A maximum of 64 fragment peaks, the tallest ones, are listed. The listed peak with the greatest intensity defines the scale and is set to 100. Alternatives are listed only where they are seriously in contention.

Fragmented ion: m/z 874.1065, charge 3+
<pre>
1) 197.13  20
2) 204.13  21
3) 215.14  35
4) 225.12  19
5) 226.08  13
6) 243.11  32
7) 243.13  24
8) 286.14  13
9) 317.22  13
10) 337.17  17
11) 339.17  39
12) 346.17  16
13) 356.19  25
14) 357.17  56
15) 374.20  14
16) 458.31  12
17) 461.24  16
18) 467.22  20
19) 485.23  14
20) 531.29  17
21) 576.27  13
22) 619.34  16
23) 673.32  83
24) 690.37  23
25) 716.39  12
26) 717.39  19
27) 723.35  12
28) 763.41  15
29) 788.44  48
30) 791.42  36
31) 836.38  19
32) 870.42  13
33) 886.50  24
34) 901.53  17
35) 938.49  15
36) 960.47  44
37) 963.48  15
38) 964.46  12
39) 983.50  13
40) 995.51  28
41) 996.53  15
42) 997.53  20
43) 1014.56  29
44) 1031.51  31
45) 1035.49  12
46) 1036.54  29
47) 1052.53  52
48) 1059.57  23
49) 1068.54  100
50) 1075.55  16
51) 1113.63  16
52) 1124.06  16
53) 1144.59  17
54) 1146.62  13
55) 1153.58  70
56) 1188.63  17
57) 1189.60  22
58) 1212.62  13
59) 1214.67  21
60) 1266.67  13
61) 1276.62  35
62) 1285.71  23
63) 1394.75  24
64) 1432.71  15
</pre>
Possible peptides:
1. ELNQPIIM(ox)HDFITGGFTANTGLSK: almost certain, 98%
Formula: C116H182N30O37S
Precursor error: -1.0 ppm
Bonds covered: 12 of 23
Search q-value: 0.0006
Neutral mass: 2619.298 Da
Fragment assignments: 619.34 y6+, 690.37 y7+, 791.42 y8+, 938.49 y9+, 995.51 y10+, 1052.53 y11+, 1153.58 y12+, 1266.67 y13+, 963.48 y18++, 1068.54 y20++, 1189.60 y22++, 243.13 b2+, 357.17 b3+, 485.23 b4+, 1036.54 y20-CH4SO++, 1124.06 y21-NH3++, 225.12 b2-H2O+, 339.17 b3-H2O+, 467.22 b4-H2O+, 215.14 a2+, 243.11 NQ internal, 356.19 LNQ internal, 723.35 PIIM(ox)HD internal

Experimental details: Recorded for this sample: organism: Synechococcus; treatment: cyanophage infection. The peptides result from digestion with trypsin. Tandem mass spectra were obtained on Q Exactive by means of HCD fragmentation.